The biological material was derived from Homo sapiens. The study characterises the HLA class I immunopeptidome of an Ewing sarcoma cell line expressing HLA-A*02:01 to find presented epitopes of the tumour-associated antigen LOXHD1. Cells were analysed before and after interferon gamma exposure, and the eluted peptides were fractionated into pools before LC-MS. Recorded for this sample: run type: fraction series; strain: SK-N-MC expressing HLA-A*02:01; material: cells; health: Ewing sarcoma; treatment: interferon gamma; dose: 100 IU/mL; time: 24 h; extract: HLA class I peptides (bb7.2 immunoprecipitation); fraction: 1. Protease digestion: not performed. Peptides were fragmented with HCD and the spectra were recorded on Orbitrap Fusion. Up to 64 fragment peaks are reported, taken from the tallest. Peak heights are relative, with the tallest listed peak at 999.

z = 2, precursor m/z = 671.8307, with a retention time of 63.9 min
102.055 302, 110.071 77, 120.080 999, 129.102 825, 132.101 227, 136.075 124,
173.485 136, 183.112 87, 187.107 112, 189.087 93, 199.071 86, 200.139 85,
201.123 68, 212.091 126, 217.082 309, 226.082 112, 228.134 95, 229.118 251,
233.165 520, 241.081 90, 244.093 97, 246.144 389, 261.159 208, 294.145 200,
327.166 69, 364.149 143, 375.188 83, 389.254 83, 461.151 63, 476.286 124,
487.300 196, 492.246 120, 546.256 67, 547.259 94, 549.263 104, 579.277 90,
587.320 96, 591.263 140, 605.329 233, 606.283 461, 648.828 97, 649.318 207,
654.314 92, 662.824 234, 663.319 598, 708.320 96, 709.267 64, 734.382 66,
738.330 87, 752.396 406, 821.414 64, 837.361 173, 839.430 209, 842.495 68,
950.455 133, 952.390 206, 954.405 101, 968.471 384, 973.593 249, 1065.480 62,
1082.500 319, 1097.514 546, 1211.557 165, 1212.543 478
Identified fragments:
mz,ion
132.10,y(1)
246.14,y(2)
375.19,y(3)
591.26,y(5)
738.33,y(6)
954.41,y(8)
1082.50,y(9)
261.16,b(2)
389.25,b(3)
476.29,b(4)
605.33,b(5)
752.40,b(6)
839.43,b(7)
968.47,b(8)
1097.51,b(9)
549.26,b(9)^2
1211.56,b(10)
606.28,b(10)^2
228.13,y(2)-H2O
229.12,y(2)-NH3
1065.48,y(9)-NH3
587.32,b(5)-H2O
734.38,b(6)-H2O
821.41,b(7)-H2O
950.46,b(8)-H2O
233.17,a(2)
662.82,p-H2O^2
663.32,p-NH3^2
189.09,int SE-CO
199.07,int SE-H2O
217.08,int SE
226.08,int EN-H2O
244.09,int EN
364.15,int SEF
492.25,int KSEF
102.06,immonium E
120.08,immonium F
Best hit: FLKSEFSEENI
How sure: about even
Close rivals: FLKSEFSEENL [about even]
These differ only by I and L, which have the same mass.
Precursor neutral mass: 1341.647 Da